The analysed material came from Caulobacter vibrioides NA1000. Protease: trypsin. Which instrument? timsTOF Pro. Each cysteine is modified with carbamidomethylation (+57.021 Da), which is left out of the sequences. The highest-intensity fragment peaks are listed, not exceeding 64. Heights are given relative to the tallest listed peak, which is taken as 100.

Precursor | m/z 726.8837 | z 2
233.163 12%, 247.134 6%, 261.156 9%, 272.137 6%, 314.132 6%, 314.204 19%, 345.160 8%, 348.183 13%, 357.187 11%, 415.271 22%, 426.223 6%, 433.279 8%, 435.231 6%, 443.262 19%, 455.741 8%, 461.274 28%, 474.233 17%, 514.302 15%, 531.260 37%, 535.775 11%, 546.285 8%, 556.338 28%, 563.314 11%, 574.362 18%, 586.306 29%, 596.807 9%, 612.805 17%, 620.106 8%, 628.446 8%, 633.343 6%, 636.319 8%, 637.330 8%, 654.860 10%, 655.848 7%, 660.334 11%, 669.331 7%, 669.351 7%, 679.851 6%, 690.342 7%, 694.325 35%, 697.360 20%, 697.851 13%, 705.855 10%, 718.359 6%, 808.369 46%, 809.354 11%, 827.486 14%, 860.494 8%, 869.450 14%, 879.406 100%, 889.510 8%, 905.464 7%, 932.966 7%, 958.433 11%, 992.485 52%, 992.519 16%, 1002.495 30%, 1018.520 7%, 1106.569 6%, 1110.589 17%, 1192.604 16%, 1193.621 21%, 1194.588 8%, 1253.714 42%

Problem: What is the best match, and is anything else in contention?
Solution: {"FISLIANYNQNR": "firm"}

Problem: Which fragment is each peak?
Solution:
233.163	a2
261.156	b2
272.137	y2-NH3
314.204	internal ISL
433.279	a4
443.262	b4-H2O
461.274	b4
531.260	y4
574.362	b5
596.807	y10²⁺
694.325	y5
718.359	p-NH3²⁺
808.369	y6
879.406	y7
905.464	b8-NH3
992.485	y8
1018.520	b9-H2O
1192.604	y10

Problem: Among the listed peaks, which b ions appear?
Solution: b2, b4 and b5.

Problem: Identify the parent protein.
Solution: TonB-dependent receptor (CCNA_00210, A0A0H3C4Q2), residues 243 to 254.

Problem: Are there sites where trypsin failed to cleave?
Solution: Missed sites: 0.